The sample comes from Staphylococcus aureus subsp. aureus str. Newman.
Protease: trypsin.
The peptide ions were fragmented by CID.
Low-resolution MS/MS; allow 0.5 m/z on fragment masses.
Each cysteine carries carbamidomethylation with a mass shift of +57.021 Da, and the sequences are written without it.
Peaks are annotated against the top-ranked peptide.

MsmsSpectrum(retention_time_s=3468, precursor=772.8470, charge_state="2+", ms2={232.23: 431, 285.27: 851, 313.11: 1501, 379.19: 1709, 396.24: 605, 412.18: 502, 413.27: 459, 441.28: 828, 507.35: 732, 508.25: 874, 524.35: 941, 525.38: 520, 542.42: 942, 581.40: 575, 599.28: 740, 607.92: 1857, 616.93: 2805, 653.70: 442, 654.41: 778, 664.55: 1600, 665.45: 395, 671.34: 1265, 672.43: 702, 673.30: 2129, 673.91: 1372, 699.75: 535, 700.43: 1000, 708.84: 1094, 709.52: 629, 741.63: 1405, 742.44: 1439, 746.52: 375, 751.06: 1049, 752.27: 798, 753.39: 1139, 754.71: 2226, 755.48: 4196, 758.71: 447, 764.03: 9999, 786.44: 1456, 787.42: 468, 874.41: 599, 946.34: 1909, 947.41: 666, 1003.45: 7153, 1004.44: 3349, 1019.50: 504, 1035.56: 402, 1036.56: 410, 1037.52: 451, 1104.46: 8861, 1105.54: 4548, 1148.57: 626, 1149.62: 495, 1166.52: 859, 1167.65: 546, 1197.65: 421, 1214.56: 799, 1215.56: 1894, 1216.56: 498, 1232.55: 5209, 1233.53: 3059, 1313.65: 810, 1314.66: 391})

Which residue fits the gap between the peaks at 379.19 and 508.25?
Spacing 129.06 -> glutamate (E), residue mass 129.04.

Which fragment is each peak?
232.23 = y2, 379.19 = y3, 508.25 = y4, 671.34 = y5, 786.44 = y6, 946.34 = y7, 1003.45 = y8, 1104.46 = y9, 1232.55 = y10, 616.93 = y10++, 673.30 = y11++, 708.84 = y12++, 313.11 = b4, 441.28 = b5, 542.42 = b6, 599.28 = b7, 874.41 = b9, 1037.52 = b10, 1166.52 = b11, 1313.65 = b12, 654.41 = y5-NH3, 1214.56 = y10-H2O, 1215.56 = y10-NH3, 607.92 = y10-H2O++, 664.55 = y11-H2O++, 524.35 = b6-H2O, 581.40 = b7-H2O, 1019.50 = b10-H2O, 1148.57 = b11-H2O, 285.27 = a4, 764.03 = p-H2O++, 672.43 = y5 iso1, 787.42 = y6 iso1, 947.41 = y7 iso1, 1004.44 = y8 iso1, 1105.54 = y9 iso1, 1167.65 = b11 iso1, 1216.56 = y10-NH3 iso1, 1233.53 = y10 iso1, 1314.66 = b12 iso1

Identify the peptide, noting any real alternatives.
GAAIQTGCDYEFGR
Confidence: almost certain

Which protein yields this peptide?
Peptidase M20 domain-containing protein 2 (NWMN_2037, A0A0H3KI11), residues 263 to 276.

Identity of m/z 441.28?
m/z: 441.28 | Ion: b5 | Description: the first 5 residues (GAAIQ), charge 1+

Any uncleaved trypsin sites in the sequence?
It has none.